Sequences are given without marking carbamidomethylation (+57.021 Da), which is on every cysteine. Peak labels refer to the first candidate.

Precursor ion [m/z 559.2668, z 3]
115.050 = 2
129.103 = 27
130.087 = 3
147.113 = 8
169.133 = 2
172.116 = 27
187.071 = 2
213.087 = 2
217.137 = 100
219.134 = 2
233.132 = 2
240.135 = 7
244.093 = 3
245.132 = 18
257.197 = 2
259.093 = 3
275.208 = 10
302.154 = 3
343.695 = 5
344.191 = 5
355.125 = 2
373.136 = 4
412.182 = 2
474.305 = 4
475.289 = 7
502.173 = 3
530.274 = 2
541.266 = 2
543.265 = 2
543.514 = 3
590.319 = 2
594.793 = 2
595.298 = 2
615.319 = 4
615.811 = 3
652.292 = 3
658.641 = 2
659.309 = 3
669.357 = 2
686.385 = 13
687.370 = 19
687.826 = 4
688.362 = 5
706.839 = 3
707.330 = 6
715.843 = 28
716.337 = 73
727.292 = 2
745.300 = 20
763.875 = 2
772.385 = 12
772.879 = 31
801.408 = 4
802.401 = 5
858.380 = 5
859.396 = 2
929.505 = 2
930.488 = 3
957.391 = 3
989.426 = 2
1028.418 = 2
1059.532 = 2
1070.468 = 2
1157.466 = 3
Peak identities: 147.11 [y1 +K], 275.21 [y2 +K], 475.29 [y4 +AQ(+0.98)], 590.32 [y5 +D], 687.37 [y6 +P], 344.19 [y6^2], 802.40 [y7 +D], 930.49 [y8 +K], 1059.53 [y9 +E], 530.27 [y9^2], 594.79 [y10^2 +E], 659.31 [y11^2 +E], 687.83 [y12^2 +G], 716.34 [y13^2 +G], 772.88 [y14^2 +L], 245.13 [b2 +ML], 302.15 [b3 +G], 989.43 [b9], 129.10 [y1-H2O], 130.09 [y1-NH3], 257.20 [y2-H2O], 669.36 [y6-H2O], 707.33 [y13-H2O^2], 763.88 [y14-H2O^2], 217.14 [a2], 115.05 [GG internal], 187.07 [GE internal], 213.09 [DP internal], 244.09 [GGE internal], 259.09 [EE internal], 373.14 [GGEE internal], 541.27 [PDAQ(+0.98)K internal], 595.30 [y10^2 13C]
Putative peptide: MLGGEEEKDPDAQ(+0.98)KK 0.99
Error: +0.9 ppm; Share of listed intensity explained: 67%; Species: Homo sapiens; Neutral mass: 1674.779 Da; Residues the ladder does not order: A12-Q13

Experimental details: Derived from Homo sapiens. Enzyme: trypsin. Ions fragmented via HCD.